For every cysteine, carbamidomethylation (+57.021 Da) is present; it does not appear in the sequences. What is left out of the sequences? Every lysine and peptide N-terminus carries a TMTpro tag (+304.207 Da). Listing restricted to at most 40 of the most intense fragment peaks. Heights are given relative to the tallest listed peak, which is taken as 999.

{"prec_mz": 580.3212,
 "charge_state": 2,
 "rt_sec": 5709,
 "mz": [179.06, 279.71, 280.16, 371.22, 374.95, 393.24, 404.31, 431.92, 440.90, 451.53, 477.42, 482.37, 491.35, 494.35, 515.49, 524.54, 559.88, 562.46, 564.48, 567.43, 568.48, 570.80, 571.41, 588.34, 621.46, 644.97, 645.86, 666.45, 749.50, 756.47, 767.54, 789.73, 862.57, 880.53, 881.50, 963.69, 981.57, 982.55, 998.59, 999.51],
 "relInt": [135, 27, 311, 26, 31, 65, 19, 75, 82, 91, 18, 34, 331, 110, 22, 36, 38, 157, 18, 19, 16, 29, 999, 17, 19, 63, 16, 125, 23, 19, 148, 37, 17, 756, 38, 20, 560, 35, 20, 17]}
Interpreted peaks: {"y1": 179.06, "y2": 280.16, "y3": 393.24, "y4": 494.35, "b1": 404.31, "b3": 666.45, "b4": 767.54, "b5": 880.53, "b6": 981.57, "b4-H2O": 749.50, "b5-H2O": 862.57, "prec-H2O^2": 571.41, "b5 M+1": 881.50, "b6 M+1": 982.55}
Shortlist:
1) VYVTLTC 0.99
PTMs: only the fixed ones
Elemental formula: C46[13C]7H87N9[15N]2O15S
Monoisotopic mass: 1158.6279 Da
Mass error: -0.1 ppm
Intensity explained: 72%
Backbone bonds with an ion: 5 of 6
Termini: one end was not made by the enzyme
Order not shown by the fragments: Y2-V3

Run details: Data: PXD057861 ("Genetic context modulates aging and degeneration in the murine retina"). Taxonomy: Mus musculus. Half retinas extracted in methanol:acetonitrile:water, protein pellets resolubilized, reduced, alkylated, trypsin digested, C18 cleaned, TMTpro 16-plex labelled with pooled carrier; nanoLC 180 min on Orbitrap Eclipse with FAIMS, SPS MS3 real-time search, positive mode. Recorded for this sample: material: retina; mixed conditions: nine mouse strains at 4, 12 and 18 months, both sexes, plus pooled carrier channel. Digest: trypsin. Acquisition details: instrument Orbitrap Eclipse, fragmentation CID. Fragment tolerance: 0.5 m/z.